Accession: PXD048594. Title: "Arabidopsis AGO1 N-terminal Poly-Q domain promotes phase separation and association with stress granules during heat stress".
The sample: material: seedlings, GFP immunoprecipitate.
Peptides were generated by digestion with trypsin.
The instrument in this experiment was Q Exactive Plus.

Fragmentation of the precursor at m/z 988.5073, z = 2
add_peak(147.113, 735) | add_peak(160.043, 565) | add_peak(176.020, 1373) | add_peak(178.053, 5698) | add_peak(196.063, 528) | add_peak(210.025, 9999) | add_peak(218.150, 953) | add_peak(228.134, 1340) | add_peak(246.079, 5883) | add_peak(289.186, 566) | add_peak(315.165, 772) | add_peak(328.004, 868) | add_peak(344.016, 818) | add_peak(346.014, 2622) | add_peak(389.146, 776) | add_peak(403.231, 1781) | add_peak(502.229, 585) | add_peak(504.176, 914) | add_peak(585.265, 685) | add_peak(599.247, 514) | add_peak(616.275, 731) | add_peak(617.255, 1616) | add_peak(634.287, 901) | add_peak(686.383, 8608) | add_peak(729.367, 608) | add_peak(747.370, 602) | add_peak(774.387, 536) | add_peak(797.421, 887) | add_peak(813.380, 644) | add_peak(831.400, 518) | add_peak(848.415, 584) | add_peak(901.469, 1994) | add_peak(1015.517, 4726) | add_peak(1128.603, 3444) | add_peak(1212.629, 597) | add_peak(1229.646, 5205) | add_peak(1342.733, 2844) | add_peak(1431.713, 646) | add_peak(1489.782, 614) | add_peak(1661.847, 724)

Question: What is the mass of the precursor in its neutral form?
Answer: With 1.00728 as the proton mass, (m/z − 1.00728) × 2 = 1975.000 Da.

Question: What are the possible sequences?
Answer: INSN(+0.98)GFLTINSQPSVNAAK
Conf.: very high

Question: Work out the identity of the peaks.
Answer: y1 (147.113), y2 (218.150), y3 (289.186), y4 (403.231), y7 (686.383), y9 (901.469), y10 (1015.517), y11 (1128.603), y12 (1229.646), y13 (1342.733), y16 (1661.847), b2 (228.134), b3 (315.165), b6 (634.287), b7 (747.370), b8 (848.415), y8-NH3 (797.421), y12-NH3 (1212.629), b6-H2O (616.275), b6-NH3 (617.255)

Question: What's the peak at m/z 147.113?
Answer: The ion observed at m/z 147.113 is y1. It represents the last residue (K), charge 1+.

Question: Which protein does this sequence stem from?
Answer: Methylenetetrahydrofolate reductase (NADH) 1 (MTHFR1, Q9SE60), residues 431 to 449; the same sequence is also encoded elsewhere (other genes: 1).

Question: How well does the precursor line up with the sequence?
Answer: From the calculated m/z, 988.5078, an error of -0.5 ppm follows.